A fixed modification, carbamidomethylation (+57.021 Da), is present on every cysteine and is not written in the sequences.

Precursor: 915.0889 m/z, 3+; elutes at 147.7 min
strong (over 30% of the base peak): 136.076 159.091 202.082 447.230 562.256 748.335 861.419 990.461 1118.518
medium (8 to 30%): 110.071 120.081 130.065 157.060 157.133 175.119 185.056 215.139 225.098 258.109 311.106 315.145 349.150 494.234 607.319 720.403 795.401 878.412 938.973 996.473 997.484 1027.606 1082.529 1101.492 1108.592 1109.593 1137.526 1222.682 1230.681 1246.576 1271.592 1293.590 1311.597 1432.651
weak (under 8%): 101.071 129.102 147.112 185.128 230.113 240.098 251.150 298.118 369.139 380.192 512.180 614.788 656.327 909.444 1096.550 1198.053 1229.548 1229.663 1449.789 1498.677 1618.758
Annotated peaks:
175.119: y1
447.230: y4
562.256: y5
748.335: y6
861.419: y7
990.461: y8
1118.518: y9
1246.576: y10
1432.651: y11
1618.758: y13
878.412: y14²⁺
1198.053: y19²⁺
1271.592: y20²⁺
202.082: b2
349.150: b3
512.180: b4
1311.597: b11
1101.492: y9-NH3
1229.548: y10-NH3
614.788: y10-H2O²⁺
185.056: b2-NH3
1293.590: b11-H2O
225.098: int. HS
230.113: int. QE-CO
240.098: int. QE-H2O
251.150: int. IH
258.109: int. QE
311.106: int. FM(diox)
315.145: int. WQ
101.071: imm. Q
110.071: imm. H
120.081: imm. F
136.076: imm. Y
159.091: imm. W
ID: SNFM(diox)SYLIHSVWQQEIWDSNAR - 90%
Calculated mass: 2742.2496 Da
Mass error: -1.7 ppm
Explained intensity: 72%
Bond coverage: 14 of 21
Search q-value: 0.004
Observed mass: 2742.245 Da
Order not fixed by the main ion series: S1-N2, S5-I8, S10-V11, S19-A21

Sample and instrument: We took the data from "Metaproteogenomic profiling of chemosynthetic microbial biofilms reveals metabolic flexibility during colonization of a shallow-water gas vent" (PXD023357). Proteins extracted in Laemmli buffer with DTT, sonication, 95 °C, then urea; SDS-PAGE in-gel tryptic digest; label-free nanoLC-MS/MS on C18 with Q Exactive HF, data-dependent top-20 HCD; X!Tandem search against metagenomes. Sample conditions: organism: microbial mat metagenome (Epsilon- and Gammaproteobacteria); material: filamentous microbial biofilm; setting: shallow-water marine gas vent, about 3 m depth; extract: total protein, Laemmli buffer and urea, in-gel trypsin digest; method: label-free nanoLC-MS/MS, C18, Q Exactive HF, data-dependent acquisition. Digestion of the proteins employed trypsin.